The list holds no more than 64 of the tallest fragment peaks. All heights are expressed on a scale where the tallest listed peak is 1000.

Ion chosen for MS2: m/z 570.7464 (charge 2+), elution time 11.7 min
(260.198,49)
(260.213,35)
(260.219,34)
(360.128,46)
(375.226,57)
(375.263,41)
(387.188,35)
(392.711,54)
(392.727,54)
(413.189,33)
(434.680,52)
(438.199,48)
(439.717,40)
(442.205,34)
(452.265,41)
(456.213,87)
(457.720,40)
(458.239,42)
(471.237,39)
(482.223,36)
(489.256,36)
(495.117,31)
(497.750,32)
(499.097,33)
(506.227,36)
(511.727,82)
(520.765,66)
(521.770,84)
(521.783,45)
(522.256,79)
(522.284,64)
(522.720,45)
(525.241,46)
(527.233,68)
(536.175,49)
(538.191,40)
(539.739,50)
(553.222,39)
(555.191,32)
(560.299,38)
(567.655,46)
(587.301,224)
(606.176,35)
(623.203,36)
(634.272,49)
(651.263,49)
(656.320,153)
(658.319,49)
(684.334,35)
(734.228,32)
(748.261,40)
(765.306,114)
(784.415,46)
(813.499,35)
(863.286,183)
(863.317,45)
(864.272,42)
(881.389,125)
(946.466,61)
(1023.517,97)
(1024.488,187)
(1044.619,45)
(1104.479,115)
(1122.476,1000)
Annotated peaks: y2 260.198, y3 375.226, b3 387.188, y7-H3PO4^2 392.711, b4-H3PO4 456.213, S(+79.97)PDD internal 495.117, y8^2 506.227, b4-H2O 536.175, y5 587.301, b6-H2O 748.261, b7-H2O 863.286, b7-NH3 864.272
Candidates, best first:
#1 EEKS(+79.97)PDDLK: 0.99
Molecular formula: C44H74N11O22P
Error: +3.1 ppm
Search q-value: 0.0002
Source protein: M-phase phosphoprotein 8 (MPHOSPH8, Q99549)
Protein positions: 161-169
Protein's organism: Homo sapiens

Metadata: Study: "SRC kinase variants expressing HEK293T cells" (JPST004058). organism=Homo sapiens. Conditions of this sample: strain: HEK293T; material: cell lysate; extract: TiO2 phosphopeptide enrichment; genotype: GFP only (control). The sample was digested using trypsin.